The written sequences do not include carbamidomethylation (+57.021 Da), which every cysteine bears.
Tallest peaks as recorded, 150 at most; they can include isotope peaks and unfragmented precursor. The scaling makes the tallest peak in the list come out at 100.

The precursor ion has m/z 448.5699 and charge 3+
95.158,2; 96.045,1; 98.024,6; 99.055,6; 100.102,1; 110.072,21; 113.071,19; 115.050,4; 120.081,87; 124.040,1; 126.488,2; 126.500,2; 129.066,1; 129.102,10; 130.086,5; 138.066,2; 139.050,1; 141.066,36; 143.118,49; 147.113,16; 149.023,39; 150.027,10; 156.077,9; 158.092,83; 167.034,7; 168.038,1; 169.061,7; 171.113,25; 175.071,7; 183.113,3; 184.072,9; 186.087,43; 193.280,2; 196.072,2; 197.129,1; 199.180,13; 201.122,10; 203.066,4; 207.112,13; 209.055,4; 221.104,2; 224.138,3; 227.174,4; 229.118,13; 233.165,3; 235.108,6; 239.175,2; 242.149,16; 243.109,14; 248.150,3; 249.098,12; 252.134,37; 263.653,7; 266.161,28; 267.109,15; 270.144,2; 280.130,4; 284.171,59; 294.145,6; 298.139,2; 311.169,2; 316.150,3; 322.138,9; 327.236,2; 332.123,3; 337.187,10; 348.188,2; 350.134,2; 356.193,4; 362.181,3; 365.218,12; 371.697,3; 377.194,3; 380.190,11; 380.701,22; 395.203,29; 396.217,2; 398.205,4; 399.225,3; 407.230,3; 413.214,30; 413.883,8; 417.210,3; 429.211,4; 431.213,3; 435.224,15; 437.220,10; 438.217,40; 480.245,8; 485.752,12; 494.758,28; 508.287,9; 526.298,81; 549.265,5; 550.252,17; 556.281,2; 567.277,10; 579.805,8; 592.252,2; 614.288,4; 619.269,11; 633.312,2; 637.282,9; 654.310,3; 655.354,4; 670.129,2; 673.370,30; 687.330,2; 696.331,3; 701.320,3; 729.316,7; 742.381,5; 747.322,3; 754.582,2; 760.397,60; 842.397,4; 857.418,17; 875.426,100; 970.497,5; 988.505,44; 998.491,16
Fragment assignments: 875.426 y7, 120.081 imm F, 158.092 a2, 526.298 y4, 760.397 y6, 284.171 y2, 143.118 internal GL-CO, 988.505 y8, 186.087 b2, 438.217 y7++, 673.370 y5, 413.214 y3, 395.203 y3-H2O, 266.161 y2-H2O, 494.758 y8++, 171.113 internal GL, 380.701 y6++, 110.072 imm H, 857.418 y7-H2O, 242.149 internal AGL, 147.113 y1, 267.109 internal EH, 243.109 b3, 199.180 internal LL-CO, 229.118 internal LD, 207.112 y3++, 249.098 internal EH-H2O, 485.752 y8-H2O++, 380.190 internal LEH, 201.122 internal LD-CO, 567.277 b6-NH3, 129.102 y1-H2O, 337.187 y5++, 508.287 y4-H2O, 579.805 y10++, 263.653 y4++, 175.071 internal DS-CO, 169.061 b2-NH3, 235.108 internal SF, 742.381 y6-H2O, 130.086 y1-NH3, 970.497 y8-H2O, 203.066 internal DS, 356.193 b4, 227.174 internal LL, 655.354 y5-H2O, 429.211 y7-H2O++, 362.181 internal LEH-H2O, 332.123 internal DSF-H2O, 371.697 y6-H2O++, 316.150 internal LDS, 399.225 internal GLLD, 654.310 b7-NH3, 298.139 internal LDS-H2O, 350.134 internal DSF, 129.066 internal AG
Call: NAGLLDSFLEHK (prob. 99%)
Mods: none
Chemical formula: C60H94N16O19
Mass error: -0.2 ppm
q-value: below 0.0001
Protein: White collar 2 protein (SMACR_00185, A0A8S9A0X4)
Protein's organism: Sordaria macrospora

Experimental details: The biological source of the sample is Sordaria macrospora. Recorded for this sample: strain: R19027 (wild type); genotype: wild type; genome: PRJNA391581; material: mycelium; time: 7 days; medium: BMM liquid medium; method: trypsin digestion, pH 8. Proteolytic enzyme: trypsin.